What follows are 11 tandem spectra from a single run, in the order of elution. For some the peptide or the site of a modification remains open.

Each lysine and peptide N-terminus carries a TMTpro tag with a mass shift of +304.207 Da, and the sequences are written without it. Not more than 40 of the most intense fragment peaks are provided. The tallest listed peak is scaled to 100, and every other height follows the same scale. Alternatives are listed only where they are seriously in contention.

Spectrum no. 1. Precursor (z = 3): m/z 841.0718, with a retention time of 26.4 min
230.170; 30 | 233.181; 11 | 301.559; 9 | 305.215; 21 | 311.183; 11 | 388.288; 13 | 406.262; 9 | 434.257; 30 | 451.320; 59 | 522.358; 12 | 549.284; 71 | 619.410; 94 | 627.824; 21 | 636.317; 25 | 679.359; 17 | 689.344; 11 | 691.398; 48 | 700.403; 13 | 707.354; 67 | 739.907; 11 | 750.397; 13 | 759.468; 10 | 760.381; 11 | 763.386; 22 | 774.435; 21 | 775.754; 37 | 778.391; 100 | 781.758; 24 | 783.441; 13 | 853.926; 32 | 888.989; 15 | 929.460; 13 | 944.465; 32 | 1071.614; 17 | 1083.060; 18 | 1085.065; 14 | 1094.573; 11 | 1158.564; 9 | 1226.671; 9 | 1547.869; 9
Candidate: EN(deam)S(ph)AAPSPGRPQS(ph)ASPAK
Est. probability: 0.90
Residues whose order the peaks leave open: S3-S15
Marked peaks: 619.410 -> y3 | 549.284 -> b2 | 451.320 -> y1 | 691.398 -> y11-H3PO4++ | 434.257 -> b1 | 627.824 -> b10-H3PO4++ | 305.215 -> tag ion | 1071.614 -> y8-H3PO4 | 783.441 -> y13-H3PO4++ | 522.358 -> y2 | 311.183 -> PGR internal | 760.381 -> b5-H3PO4 | 689.344 -> b4-H3PO4 | 759.468 -> y5-H2O | 406.262 -> a1

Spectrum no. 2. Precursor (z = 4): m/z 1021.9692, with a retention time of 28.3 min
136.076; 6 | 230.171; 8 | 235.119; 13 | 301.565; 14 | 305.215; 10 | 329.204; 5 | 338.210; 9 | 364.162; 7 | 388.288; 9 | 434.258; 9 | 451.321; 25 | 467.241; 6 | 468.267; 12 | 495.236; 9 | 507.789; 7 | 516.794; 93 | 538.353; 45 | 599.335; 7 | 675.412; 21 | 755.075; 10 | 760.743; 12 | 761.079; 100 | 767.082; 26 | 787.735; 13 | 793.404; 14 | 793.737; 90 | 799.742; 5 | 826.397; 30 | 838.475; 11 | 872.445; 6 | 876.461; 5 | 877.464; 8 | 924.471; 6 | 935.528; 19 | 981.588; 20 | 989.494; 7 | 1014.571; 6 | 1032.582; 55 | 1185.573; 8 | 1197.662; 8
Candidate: EKDTDSTGS(ph)PDRDGM(ox)QPS(ph)PHEPPYHSK at M+1
Est. probability: 0.40
Not ruled out: EKDTDS(ph)TGSPDRDGM(ox)QPS(ph)PHEPPYHSK at M+1 (0.10); EKDTDS(ph)TGS(ph)PDRDGM(ox)QPSPHEPPYHSK at M+1 (0.10); EKDTDST(ph)GSPDRDGM(ox)QPS(ph)PHEPPYHSK at M+1 (0.10)
Marked peaks (top candidate): 516.794 -> y6++ | 1032.582 -> y6 | 538.353 -> y2 | 451.321 -> y1 | 675.412 -> y3 | 981.588 -> b3 | 935.528 -> y5 | 235.119 -> PH internal | 468.267 -> y5++ | 838.475 -> y4 | 305.215 -> tag ion | 495.236 -> PPYH internal | 338.210 -> y3++ | 434.258 -> b1 | 1197.662 -> b5 | 507.789 -> y6-H2O++ | 364.162 -> PHE internal | 599.335 -> b5++ | 136.076 -> immonium Y | 1014.571 -> y6-H2O | 329.204 -> y3-H2O++

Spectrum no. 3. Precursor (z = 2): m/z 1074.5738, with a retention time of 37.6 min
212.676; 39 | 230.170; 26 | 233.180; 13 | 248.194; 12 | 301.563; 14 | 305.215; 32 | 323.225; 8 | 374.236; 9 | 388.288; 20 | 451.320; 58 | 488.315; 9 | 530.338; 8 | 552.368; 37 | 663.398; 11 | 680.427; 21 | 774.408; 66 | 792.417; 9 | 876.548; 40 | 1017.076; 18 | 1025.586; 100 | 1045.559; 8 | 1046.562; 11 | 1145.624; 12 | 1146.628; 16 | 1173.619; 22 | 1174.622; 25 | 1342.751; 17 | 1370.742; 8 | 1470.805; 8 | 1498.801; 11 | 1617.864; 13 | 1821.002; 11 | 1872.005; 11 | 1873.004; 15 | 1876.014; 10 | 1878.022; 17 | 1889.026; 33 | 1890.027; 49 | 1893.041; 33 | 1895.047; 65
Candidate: S(ph)REDLSAQPVQTK at M+1
Est. probability: 0.65
Not ruled out: SREDLS(ph)AQPVQTK at M+1 (0.30)
Marked peaks (top candidate): 774.408 -> b4-H3PO4 | 451.320 -> y1 | 876.548 -> y5 | 552.368 -> y2 | 305.215 -> tag ion | 1174.622 -> b8-H3PO4 13C | 1173.619 -> b8-H3PO4 | 680.427 -> y3 | 663.398 -> y3-NH3 | 1046.562 -> b7-H3PO4 13C | 1045.559 -> b7-H3PO4 | 530.338 -> b2-H3PO4

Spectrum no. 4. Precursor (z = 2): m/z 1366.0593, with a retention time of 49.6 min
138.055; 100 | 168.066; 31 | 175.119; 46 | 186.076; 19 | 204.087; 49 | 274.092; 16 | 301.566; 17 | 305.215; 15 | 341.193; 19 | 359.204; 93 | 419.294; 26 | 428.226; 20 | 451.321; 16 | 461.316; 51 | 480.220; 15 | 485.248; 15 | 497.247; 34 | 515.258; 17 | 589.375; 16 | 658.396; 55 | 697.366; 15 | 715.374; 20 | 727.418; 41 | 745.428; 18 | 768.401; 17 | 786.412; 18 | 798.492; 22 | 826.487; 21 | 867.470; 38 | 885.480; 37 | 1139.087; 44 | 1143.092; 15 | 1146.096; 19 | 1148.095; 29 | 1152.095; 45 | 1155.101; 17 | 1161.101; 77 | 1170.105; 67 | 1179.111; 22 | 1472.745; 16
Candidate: RQSS(ph)VTS(ph)QS(ph)QDVASLSS(ph)PSR
Est. probability: 0.10
Not ruled out: RQSS(ph)VT(ph)S(ph)QSQDVASLSS(ph)PSR (0.10); RQSS(ph)VT(ph)SQS(ph)QDVASLSS(ph)PSR (0.10); RQS(ph)SVTS(ph)QS(ph)QDVASLSS(ph)PSR (0.10)
Marked peaks (top candidate): 359.204 -> y3 | 658.396 -> b3-H2O | 461.316 -> b1 | 175.119 -> y1 | 885.480 -> y9-H3PO4 | 715.374 -> y7-H3PO4 | 428.226 -> y4-H3PO4 | 341.193 -> y3-H2O | 745.428 -> b4-H3PO4 | 786.412 -> y8-H3PO4 | 515.258 -> y5-H3PO4 | 589.375 -> b2 | 305.215 -> tag ion

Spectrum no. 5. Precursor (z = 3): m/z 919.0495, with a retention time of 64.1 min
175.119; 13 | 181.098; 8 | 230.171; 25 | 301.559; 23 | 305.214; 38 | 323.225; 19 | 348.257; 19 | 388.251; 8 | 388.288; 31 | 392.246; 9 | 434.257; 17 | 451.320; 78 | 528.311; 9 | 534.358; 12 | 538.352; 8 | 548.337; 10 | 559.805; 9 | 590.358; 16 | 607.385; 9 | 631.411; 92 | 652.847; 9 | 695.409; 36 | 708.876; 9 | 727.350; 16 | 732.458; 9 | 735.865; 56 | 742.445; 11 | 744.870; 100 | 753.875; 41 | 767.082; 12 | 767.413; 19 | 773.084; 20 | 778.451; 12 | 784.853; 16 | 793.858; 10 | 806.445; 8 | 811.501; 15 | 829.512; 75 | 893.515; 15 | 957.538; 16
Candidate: ERS(ph)FS(ph)RS(ph)WS(ph)DPTPM(ox)K
Est. probability: 0.55
Not ruled out: ERSFS(ph)RS(ph)WS(ph)DPT(ph)PM(ox)K (0.15); ERS(ph)FS(ph)RSWS(ph)DPT(ph)PM(ox)K (0.10); ERS(ph)FSRS(ph)WS(ph)DPT(ph)PM(ox)K (0.10)
Marked peaks (top candidate): 631.411 -> y3-CH4SO | 451.320 -> y1 | 829.512 -> y5-CH4SO | 305.214 -> tag ion | 695.409 -> y3 | 434.257 -> b1 | 590.358 -> b2 | 893.515 -> y5 | 534.358 -> y2-CH4SO | 778.451 -> y4-H2O | 732.458 -> y4-CH4SO | 806.445 -> b4-H3PO4

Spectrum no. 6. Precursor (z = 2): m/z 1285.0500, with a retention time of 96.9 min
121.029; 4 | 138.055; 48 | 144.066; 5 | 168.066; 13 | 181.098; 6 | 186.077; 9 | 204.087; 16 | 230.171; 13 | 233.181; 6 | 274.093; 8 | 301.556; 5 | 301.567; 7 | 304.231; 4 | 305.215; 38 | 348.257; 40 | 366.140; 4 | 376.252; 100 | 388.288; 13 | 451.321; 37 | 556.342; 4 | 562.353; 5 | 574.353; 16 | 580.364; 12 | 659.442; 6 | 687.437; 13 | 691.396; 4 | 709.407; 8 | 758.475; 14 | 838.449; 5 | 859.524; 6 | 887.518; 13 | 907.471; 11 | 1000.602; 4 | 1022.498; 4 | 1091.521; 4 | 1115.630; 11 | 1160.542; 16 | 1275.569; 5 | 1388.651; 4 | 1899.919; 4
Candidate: APTLAELDS(ph)S(ph)DS(ph)EEEK
Est. probability: 0.99
Residues whose order the peaks leave open: P2-T3, S9-S12
Marked peaks: 376.252 -> b1 | 348.257 -> a1 | 305.215 -> tag ion | 451.321 -> y1 | 574.353 -> b3 | 758.475 -> b5 | 687.437 -> b4 | 887.518 -> b6 | 580.364 -> y2 | 907.471 -> y5-H3PO4 | 1115.630 -> b8 | 709.407 -> y3 | 859.524 -> a6 | 659.442 -> a4 | 562.353 -> y2-H2O | 838.449 -> y4 | 556.342 -> b3-H2O | 691.396 -> y3-H2O | 1022.498 -> y6-H3PO4 | 1000.602 -> b7

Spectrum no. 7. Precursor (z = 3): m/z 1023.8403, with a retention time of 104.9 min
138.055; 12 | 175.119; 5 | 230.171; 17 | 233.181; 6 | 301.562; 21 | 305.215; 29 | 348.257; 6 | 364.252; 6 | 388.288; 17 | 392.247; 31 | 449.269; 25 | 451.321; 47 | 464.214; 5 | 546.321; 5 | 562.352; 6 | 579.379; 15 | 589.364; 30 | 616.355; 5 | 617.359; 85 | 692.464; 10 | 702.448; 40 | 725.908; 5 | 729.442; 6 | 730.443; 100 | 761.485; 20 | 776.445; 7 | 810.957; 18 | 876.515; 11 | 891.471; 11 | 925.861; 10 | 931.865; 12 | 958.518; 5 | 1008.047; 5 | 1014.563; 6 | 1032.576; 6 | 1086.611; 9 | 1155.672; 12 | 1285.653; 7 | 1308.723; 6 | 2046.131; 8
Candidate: SGPALPPEGTLARS(ph)PS(ph)IDS(ph)IQK
Est. probability: 0.95
Residues whose order the peaks leave open: P6-R13, S14-S19
Marked peaks: 730.443 -> b5 | 617.359 -> b4 | 451.321 -> y1 | 702.448 -> a5 | 392.247 -> b1 | 589.364 -> a4 | 305.215 -> tag ion | 449.269 -> b2 | 761.485 -> y4-H3PO4 | 810.957 -> b14-H3PO4++ | 579.379 -> y2 | 876.515 -> y5-H3PO4 | 692.464 -> y3 | 776.445 -> b13++ | 562.352 -> y2-NH3 | 364.252 -> a1 | 546.321 -> b3

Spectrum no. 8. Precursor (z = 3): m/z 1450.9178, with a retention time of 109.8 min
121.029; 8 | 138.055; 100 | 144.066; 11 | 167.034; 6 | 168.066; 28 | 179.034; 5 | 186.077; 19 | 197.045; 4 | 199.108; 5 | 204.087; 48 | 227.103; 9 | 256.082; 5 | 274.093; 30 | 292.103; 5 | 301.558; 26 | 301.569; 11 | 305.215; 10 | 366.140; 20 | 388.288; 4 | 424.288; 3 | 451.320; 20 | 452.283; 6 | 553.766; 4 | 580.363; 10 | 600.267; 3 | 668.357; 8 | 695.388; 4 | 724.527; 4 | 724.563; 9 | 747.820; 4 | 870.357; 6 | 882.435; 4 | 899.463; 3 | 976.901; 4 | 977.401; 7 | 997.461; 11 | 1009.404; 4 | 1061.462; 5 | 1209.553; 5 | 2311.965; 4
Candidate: FSEMM(ox)DHMGGDEDVDLPEVDGADDDSQDS(ph)DDEK at M+1
Est. probability: 0.45
Not ruled out: FSEM(ox)MDHMGGDEDVDLPEVDGADDDSQDS(ph)DDEK at M+1 (0.35); FSEMM(ox)DHMGGDEDVDLPEVDGADDDS(ph)QDSDDEK at M+1 (0.05)
Marked peaks (top candidate): 451.320 -> y1 | 997.461 -> b6-CH4SO | 305.215 -> tag ion | 580.363 -> y2 | 668.357 -> b3 | 452.283 -> b1 | 1209.553 -> y8-H3PO4 | 1061.462 -> b6 | 695.388 -> y3 | 882.435 -> b5-CH4SO | 424.288 -> a1

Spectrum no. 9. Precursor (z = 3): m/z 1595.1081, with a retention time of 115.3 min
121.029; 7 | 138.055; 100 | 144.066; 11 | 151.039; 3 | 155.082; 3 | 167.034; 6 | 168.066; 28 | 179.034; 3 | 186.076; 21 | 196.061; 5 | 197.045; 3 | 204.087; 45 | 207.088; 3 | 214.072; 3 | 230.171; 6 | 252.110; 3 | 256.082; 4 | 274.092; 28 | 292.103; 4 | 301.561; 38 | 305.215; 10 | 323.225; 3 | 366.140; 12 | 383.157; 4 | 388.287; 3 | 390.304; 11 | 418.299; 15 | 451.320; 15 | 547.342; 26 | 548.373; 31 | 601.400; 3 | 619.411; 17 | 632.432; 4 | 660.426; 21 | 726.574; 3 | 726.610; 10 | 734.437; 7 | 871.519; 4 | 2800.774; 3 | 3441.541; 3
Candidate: IELPNSTSTEVEMT(ph)PSSEASEPVQNGNLSHNIEAADAPK at M+1
Est. probability: 0.15
Not ruled out: IELPNSTSTEVEMTPSSEASEPVQNGNLS(ph)HNIEAADAPK at M+1 (0.10); IELPNS(ph)TSTEVEMTPSSEASEPVQNGNLSHNIEAADAPK at M+1 (0.05); IELPNSTSTEVEMTPSSEAS(ph)EPVQNGNLSHNIEAADAPK at M+1 (0.05)
Marked peaks (top candidate): 548.373 -> y2 | 547.342 -> b2 | 660.426 -> b3 | 619.411 -> y3 | 451.320 -> y1 | 418.299 -> b1 | 390.304 -> a1 | 305.215 -> tag ion | 734.437 -> y4 | 632.432 -> a3 | 871.519 -> b5 | 601.400 -> y3-H2O

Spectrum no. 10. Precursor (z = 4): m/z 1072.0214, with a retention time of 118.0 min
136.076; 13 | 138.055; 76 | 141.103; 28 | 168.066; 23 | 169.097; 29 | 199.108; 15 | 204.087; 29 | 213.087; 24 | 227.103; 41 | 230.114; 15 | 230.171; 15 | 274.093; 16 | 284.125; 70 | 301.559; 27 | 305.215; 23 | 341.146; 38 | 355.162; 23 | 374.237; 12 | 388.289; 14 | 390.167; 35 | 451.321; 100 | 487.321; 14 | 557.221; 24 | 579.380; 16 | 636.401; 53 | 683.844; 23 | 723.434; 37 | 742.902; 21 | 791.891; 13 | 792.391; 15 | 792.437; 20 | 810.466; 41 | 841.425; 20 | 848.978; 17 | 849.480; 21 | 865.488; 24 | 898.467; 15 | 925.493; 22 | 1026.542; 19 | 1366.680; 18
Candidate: S(ph)LHTAS(ph)PSHGIQVLPEYLPADAPAPDQTDSSGQK at M+2
Est. probability: 0.65
Not ruled out: S(ph)LHT(ph)ASPSHGIQVLPEYLPADAPAPDQTDSSGQK at M+2 (0.10); S(ph)LHTASPS(ph)HGIQVLPEYLPADAPAPDQTDSSGQK at M+2 (0.05)
Marked peaks (top candidate): 451.321 -> y1 | 284.125 -> PAD internal | 636.401 -> y3 | 810.466 -> y5 | 341.146 -> PDQ internal | 723.434 -> y4 | 390.167 -> PEY internal | 557.221 -> PDQTD internal | 683.844 -> y10++ | 355.162 -> PADA internal | 305.215 -> tag ion | 925.493 -> y6 | 841.425 -> b13-H3PO4++ | 1026.542 -> y7 | 1366.680 -> y10 | 579.380 -> y2 | 792.391 -> b12-H3PO4++ 13C | 487.321 -> b2-H3PO4 | 136.076 -> immonium Y | 791.891 -> b12-H3PO4++

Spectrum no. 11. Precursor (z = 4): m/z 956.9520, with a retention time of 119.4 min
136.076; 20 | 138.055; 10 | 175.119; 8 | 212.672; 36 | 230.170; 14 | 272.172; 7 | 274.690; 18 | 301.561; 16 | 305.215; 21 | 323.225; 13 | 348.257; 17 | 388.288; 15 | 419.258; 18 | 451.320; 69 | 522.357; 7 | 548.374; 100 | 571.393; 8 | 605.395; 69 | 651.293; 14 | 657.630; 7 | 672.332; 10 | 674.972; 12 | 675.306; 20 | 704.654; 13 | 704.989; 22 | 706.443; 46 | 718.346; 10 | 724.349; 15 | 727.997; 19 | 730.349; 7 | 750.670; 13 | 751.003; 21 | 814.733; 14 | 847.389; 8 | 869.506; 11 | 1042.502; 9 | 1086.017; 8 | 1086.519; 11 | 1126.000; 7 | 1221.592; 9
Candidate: unknown

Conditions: Sampled organism(s): Mus musculus. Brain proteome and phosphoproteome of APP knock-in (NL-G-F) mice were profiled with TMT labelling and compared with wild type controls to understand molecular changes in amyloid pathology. Sample conditions: material: brain. Proteolytic enzyme: trypsin. MS2 spectra: HCD, acquired on Q Exactive HF.